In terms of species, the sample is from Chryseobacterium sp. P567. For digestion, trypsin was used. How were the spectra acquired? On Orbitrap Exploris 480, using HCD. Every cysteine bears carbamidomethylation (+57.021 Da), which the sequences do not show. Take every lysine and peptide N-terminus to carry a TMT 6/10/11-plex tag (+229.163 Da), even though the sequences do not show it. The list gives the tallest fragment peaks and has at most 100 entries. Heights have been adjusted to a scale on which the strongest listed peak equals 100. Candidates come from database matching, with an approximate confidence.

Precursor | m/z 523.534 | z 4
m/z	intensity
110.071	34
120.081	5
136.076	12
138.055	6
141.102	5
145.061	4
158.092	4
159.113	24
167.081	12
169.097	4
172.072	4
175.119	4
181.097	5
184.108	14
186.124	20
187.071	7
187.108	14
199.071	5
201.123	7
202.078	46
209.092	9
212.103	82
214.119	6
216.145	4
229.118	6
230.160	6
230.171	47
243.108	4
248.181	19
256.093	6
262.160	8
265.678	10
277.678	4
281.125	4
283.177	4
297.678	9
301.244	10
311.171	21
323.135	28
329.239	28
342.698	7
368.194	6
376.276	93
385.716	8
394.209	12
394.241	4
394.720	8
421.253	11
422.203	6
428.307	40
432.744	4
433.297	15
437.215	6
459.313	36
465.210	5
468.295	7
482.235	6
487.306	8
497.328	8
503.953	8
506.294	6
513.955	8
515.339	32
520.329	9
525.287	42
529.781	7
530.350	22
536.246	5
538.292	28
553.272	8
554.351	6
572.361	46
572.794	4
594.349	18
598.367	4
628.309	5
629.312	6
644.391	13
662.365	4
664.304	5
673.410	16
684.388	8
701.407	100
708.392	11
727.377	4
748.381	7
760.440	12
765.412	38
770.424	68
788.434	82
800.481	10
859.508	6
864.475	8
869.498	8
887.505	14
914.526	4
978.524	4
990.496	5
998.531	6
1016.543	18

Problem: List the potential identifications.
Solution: VVSGESVEPNVGNAM[Oxidation]K
Posterior probability: 99%

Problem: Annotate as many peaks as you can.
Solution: 145.061: int(SG); 159.113: int(VS-CO); 169.097: int(VS-H2O); 172.072: int(GN); 184.108: int(PN-CO); 186.124: int(NV-CO); 187.071: int(GE); 187.108: int(VS); 201.123: int(VE-CO); 212.103: int(PN); 214.119: int(NV); 229.118: int(VE); 230.160: y2-CH4SO²⁺; 230.171: intact tag; 243.108: int(GNA); 262.160: y2²⁺; 265.678: y3-CH4SO²⁺; 297.678: y3²⁺; 301.244: a1; 311.171: int(PNV); 329.239: b1; 368.194: int(PNVG); 376.276: y1; 428.307: b2; 432.744: y6²⁺; 459.313: y2-CH4SO; 482.235: int(PNVGN); 497.328: b3-H2O; 506.294: y8-CH4SO²⁺; 515.339: b3; 529.781: y8-NH3²⁺; 530.350: y3-CH4SO; 538.292: y8²⁺; 553.272: int(PNVGNA); 554.351: b4-H2O; 572.361: b4; 594.349: y3; 644.391: y4-CH4SO; 673.410: a5; 701.407: b5; 708.392: y4; 748.381: y5-NH3; 760.440: a6; 765.412: y5; 770.424: b6-H2O; 788.434: b6; 800.481: y6-CH4SO; 859.508: a7; 864.475: y6; 869.498: b7-H2O; 887.505: b7; 914.526: y7-CH4SO; 978.524: y7; 998.531: b8-H2O; 1016.543: b8

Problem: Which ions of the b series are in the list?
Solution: b1, b2, b3, b4, b5, b6, b7 and b8.

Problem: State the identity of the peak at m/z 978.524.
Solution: At m/z 978.524: y7, corresponding to the last 7 residues (NVGNAMK), charge 1+.

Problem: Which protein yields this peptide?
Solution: Large ribosomal subunit protein uL2 (rplB, A0A1N7MVM2, Chryseobacterium gambrini), residues 116 to 131.